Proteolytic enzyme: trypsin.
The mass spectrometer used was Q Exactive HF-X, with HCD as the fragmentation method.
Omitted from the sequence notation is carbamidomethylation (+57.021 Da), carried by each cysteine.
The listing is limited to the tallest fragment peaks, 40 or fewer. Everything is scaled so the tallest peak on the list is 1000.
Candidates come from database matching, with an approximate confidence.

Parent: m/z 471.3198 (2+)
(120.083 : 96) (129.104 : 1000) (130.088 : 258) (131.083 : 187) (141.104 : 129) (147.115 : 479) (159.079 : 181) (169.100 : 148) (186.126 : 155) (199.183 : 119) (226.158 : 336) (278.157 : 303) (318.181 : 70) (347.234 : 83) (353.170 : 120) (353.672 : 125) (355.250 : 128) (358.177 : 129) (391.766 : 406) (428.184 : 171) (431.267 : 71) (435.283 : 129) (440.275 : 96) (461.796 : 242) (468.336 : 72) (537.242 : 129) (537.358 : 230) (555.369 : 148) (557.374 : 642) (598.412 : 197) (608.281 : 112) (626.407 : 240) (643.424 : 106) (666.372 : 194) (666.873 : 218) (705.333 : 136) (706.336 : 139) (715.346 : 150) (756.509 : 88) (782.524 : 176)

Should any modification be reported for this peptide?
No.

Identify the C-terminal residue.
Lysine, i.e. K.

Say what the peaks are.
129.104: y1-H2O
130.088: y1-NH3
147.115: y1
169.100: b2-NH3
186.126: b2
318.181: y4
431.267: y5
643.424: y7
756.509: y8

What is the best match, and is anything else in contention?
GKIVIIGGGK [0.99]